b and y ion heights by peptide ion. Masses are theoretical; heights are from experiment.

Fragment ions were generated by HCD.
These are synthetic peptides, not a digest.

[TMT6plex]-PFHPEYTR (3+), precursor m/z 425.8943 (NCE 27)
(175.1190,4) = y1
(276.1666,2) = y2
(306.1788,15) = b3 2+
(333.1663,100) = y5 2+
(401.6957,2) = y6 2+
(419.2265,4) = b5 2+
(439.2299,19) = y3
(474.2914,42) = b2
(500.7581,1) = b6 2+
(568.2725,17) = y4
(611.3503,32) = b3
(665.3253,32) = y5

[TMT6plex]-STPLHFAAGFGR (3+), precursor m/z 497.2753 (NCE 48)
(175.1190,19) = y1
(232.1404,5) = y2
(317.2022,31) = b1
(363.1901,2) = y7 2+
(379.2088,3) = y3
(383.2265,3) = b5 2+
(418.2499,100) = b2
(436.2303,10) = y4
(507.2674,14) = y5
(515.3027,4) = b3
(578.3045,24) = y6
(628.3867,61) = b4
(725.3729,23) = y7
(862.4318,3) = y8

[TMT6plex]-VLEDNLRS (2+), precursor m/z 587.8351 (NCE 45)
(106.0499,3) = y1
(262.1510,19) = y2
(329.2386,100) = b1
(375.2350,11) = y3
(442.3227,59) = b2
(489.2780,82) = y4
(535.3138,3) = b7 2+
(571.3653,38) = b3
(604.3049,16) = y5
(686.3922,95) = b4
(733.3475,6) = y6
(800.4351,43) = b5
(846.4316,12) = y7

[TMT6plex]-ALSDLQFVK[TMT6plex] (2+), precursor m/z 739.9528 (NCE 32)
(301.2073,49) = b1
(376.2757,76) = y1
(414.2914,38) = b2
(475.3441,31) = y2
(501.3234,16) = b3
(616.3503,100) = b4
(622.4125,37) = y3
(729.4344,26) = b5
(750.4711,25) = y4
(857.4930,46) = b6
(863.5552,56) = y5
(978.5822,14) = y6
(1004.5614,35) = b7
(1065.6141,31) = y7
(1103.6299,27) = b8
(1178.6982,24) = y8

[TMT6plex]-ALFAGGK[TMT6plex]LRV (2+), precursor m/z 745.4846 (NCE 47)
(274.1874,6) = y2
(301.2073,100) = b1
(387.2714,4) = y3
(414.2914,48) = b2
(552.3525,3) = b7 2+
(561.3598,23) = b3
(632.3969,10) = b4
(689.4184,8) = b5
(746.4398,5) = b6
(858.5723,4) = y6
(929.6094,6) = y7
(1076.6777,9) = y8
(1189.7618,4) = y9

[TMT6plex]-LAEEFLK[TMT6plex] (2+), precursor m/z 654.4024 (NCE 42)
(343.2543,92) = b1
(376.2757,100) = y1
(414.2914,50) = b2
(489.3598,40) = y2
(543.3340,49) = b3
(636.4282,32) = y3
(672.3766,73) = b4
(765.4708,18) = y4
(819.4450,39) = b5
(894.5134,12) = y5
(932.5291,13) = b6
(965.5505,26) = y6

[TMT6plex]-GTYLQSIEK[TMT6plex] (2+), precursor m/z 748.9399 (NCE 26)
(287.1917,11) = b1
(376.2757,100) = y1
(388.2393,41) = b2
(505.3183,55) = y2
(551.3027,49) = b3
(618.4024,23) = y3
(664.3867,79) = b4
(705.4344,88) = y4
(792.4453,72) = b5
(833.4930,74) = y5
(879.4774,30) = b6
(946.5771,52) = y6
(992.5614,46) = b7
(1109.6404,29) = y7
(1121.6040,80) = b8
(1210.6881,8) = y8

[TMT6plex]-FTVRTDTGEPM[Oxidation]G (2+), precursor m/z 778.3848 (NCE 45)
(223.0747,48) = y2
(320.1275,39) = y3
(377.2386,67) = b1
(475.2689,99) = b6 2+
(478.2863,100) = b2
(525.7927,6) = b7 2+
(554.3034,32) = b8 2+
(577.3547,66) = b3
(618.8247,22) = b9 2+
(667.3511,11) = b10 2+
(733.4558,4) = b4
(949.5305,23) = b6
(1107.5996,7) = b8
(1236.6422,7) = b9

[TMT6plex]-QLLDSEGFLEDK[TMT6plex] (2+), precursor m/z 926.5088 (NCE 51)
(358.2288,100) = b1
(376.2757,21) = y1
(471.3128,22) = b2
(491.3027,4) = y2
(584.3969,5) = b3
(620.3453,2) = y3
(699.4238,13) = b4
(786.4559,2) = b5
(915.4985,1) = b6
(972.5200,1) = b7

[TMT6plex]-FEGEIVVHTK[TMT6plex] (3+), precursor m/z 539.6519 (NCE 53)
(307.6948,3) = y3 2+
(376.2757,35) = y1
(377.2386,27) = b1
(477.3234,48) = y2
(506.2812,32) = b2
(563.3027,40) = b3
(614.3823,8) = y3
(692.3453,100) = b4
(713.4507,2) = y4
(805.4293,15) = b5
(904.4977,2) = b6

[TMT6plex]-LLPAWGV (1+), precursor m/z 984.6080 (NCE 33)
(343.2543,68) = b1
(361.1870,9) = y3
(456.3383,100) = b2
(529.2769,17) = y5
(553.3911,5) = b3
(624.4282,25) = b4
(642.3610,7) = y6
(810.5075,11) = b5
(867.5290,5) = b6

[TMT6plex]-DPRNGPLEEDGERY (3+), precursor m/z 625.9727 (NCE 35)
(182.0812,2) = y1
(299.6791,2) = b3 2+
(338.1823,4) = y2
(345.1971,100) = b1
(490.2798,1) = b7 2+
(524.2463,20) = y4
(554.8011,3) = b8 2+
(619.3223,2) = b9 2+
(639.2733,4) = y5
(676.8358,10) = b10 2+
(705.3466,3) = b11 2+
(766.3604,68) = y13 2+
(768.3159,3) = y6
(769.8679,3) = b12 2+
(897.3585,3) = y7
(1010.4425,1) = y8
(1107.4952,2) = y9
(1164.5167,2) = y10
(1278.5597,1) = y11

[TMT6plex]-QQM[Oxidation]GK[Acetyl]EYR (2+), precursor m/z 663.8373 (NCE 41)
(175.1190,59) = y1
(338.1823,100) = y2
(358.2288,64) = b1
(467.2249,6) = y3
(486.2874,35) = b2
(637.3304,4) = y4
(690.3442,4) = b4
(694.3519,27) = y5
(860.4498,3) = b5
(989.4924,3) = b6